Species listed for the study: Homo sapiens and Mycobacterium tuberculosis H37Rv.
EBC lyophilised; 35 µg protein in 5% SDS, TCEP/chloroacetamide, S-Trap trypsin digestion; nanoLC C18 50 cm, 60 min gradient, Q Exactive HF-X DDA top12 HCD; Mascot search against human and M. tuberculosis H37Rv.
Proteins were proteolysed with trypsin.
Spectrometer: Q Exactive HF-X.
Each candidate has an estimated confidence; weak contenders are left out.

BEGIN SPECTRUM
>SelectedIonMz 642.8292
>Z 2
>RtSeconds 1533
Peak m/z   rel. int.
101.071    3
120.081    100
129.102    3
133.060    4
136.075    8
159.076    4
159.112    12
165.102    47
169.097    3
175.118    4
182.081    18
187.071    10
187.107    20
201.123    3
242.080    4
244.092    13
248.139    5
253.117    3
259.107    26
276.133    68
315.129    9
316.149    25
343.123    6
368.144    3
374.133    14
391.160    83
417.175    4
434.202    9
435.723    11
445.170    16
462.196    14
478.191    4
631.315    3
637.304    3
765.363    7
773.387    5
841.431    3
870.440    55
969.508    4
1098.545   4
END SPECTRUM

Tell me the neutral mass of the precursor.
1283.644 Da, obtained as 2 × (m/z − 1.00728).

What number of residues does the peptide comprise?
Residue count: 13.

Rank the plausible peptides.
SVEVPAAAENAAR
Assignment confidence: 99%

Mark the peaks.
870.440 y9, 316.149 b3, 187.107 b2, 159.112 a2, 435.723 y9++, 315.129 int. AEN, 773.387 y8, 175.118 y1, 1098.545 y11, 969.508 y10, 631.315 y6, 169.097 b2-H2O

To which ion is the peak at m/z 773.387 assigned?
m/z 773.387: y8, the last 8 residues (AAAENAAR), charge 1+.

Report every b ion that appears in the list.
b2 and b3.